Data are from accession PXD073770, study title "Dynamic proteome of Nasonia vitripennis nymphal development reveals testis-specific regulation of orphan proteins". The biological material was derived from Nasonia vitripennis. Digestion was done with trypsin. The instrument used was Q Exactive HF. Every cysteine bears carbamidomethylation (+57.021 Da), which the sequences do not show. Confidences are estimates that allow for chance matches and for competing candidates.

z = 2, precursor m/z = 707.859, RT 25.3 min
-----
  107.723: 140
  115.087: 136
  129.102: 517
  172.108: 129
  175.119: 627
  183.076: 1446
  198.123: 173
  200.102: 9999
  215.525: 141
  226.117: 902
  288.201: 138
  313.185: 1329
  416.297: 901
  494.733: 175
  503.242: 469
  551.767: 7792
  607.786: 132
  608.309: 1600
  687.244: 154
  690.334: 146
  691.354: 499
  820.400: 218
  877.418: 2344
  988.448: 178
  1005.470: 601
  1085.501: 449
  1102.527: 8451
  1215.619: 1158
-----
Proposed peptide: AQLPQGECDKLR
Match probability: 99%
Theoretical neutral mass: 1413.7034 Da
Backbone bonds with an ion: 9 of 11
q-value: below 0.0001
From protein: Heat shock 70 kDa protein cognate 5 (A0A7M7LL53)
Precursor neutral mass: 1413.703 Da
Annotated peaks: 200.10: b2 | 1102.53: y9 | 551.77: y9++ | 877.42: y7 | 608.31: y10++ | 183.08: b2-NH3 | 313.19: b3 | 1215.62: y10 | 226.12: internal PQ | 416.30: y3 | 175.12: y1 | 1005.47: y8 | 691.35: y5 | 503.24: y8++ | 1085.50: y9-NH3 | 820.40: y6 | 988.45: y8-NH3 | 494.73: y8-NH3++ | 198.12: internal PQ-CO | 288.20: y2 | 172.11: a2